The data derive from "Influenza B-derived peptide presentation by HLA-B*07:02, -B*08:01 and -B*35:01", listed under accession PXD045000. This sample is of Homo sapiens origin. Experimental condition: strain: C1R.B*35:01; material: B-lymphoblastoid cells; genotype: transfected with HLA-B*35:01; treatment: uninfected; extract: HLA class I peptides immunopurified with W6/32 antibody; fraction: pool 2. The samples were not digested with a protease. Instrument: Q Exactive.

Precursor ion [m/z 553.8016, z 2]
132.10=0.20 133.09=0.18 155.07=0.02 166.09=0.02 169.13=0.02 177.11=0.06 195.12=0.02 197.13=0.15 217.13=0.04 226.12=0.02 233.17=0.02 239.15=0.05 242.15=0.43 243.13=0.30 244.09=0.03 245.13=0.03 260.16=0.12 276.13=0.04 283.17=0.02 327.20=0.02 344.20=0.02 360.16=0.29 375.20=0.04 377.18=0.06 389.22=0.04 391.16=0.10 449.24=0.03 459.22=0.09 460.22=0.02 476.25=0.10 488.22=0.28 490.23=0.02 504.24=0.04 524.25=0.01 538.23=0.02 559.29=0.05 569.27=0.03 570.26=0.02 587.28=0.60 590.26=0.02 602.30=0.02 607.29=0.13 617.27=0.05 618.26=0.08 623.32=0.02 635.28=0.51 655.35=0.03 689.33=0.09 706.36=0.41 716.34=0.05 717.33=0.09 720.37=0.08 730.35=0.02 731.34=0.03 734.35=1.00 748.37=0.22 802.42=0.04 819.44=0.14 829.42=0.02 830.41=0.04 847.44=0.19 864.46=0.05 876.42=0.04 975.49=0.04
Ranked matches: {"VPFDQFIQL": "almost certain"}
Modifications: none | Monoisotopic mass: 1105.5808 Da | Mass error: +7.1 ppm | Cleavages seen: 7 of 8 | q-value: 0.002 | Measured neutral mass: 1105.589 Da | Order not shown by the fragments: V1-P2
Fragment assignments:
132.10=0.20 [y1] 133.09=0.18 [n/a] 155.07=0.02 [n/a] 166.09=0.02 [n/a] 169.13=0.02 [a2] 177.11=0.06 [n/a] 195.12=0.02 [n/a] 197.13=0.15 [b2] 217.13=0.04 [int PF-CO] 226.12=0.02 [n/a] 233.17=0.02 [n/a] 239.15=0.05 [n/a] 242.15=0.43 [y2-H2O] 243.13=0.30 [y2-NH3] 244.09=0.03 [int DQ] 245.13=0.03 [int PF] 260.16=0.12 [y2] 276.13=0.04 [int QF] 283.17=0.02 [n/a] 327.20=0.02 [n/a] 344.20=0.02 [b3] 360.16=0.29 [int PFD] 375.20=0.04 [n/a] 377.18=0.06 [n/a] 389.22=0.04 [int QFI] 391.16=0.10 [int FDQ] 449.24=0.03 [n/a] 459.22=0.09 [b4] 460.22=0.02 [n/a] 476.25=0.10 [n/a] 488.22=0.28 [int PFDQ] 490.23=0.02 [n/a] 504.24=0.04 [int DQFI] 524.25=0.01 [n/a] 538.23=0.02 [int FDQF] 559.29=0.05 [a5] 569.27=0.03 [b5-H2O] 570.26=0.02 [b5-NH3] 587.28=0.60 [b5] 590.26=0.02 [n/a] 602.30=0.02 [n/a] 607.29=0.13 [n/a] 617.27=0.05 [n/a] 618.26=0.08 [n/a] 623.32=0.02 [n/a] 635.28=0.51 [int PFDQF] 655.35=0.03 [n/a] 689.33=0.09 [n/a] 706.36=0.41 [a6] 716.34=0.05 [b6-H2O] 717.33=0.09 [b6-NH3] 720.37=0.08 [n/a] 730.35=0.02 [n/a] 731.34=0.03 [n/a] 734.35=1.00 [b6] 748.37=0.22 [int PFDQFI] 802.42=0.04 [n/a] 819.44=0.14 [a7] 829.42=0.02 [b7-H2O] 830.41=0.04 [b7-NH3] 847.44=0.19 [b7] 864.46=0.05 [n/a] 876.42=0.04 [n/a] 975.49=0.04 [b8]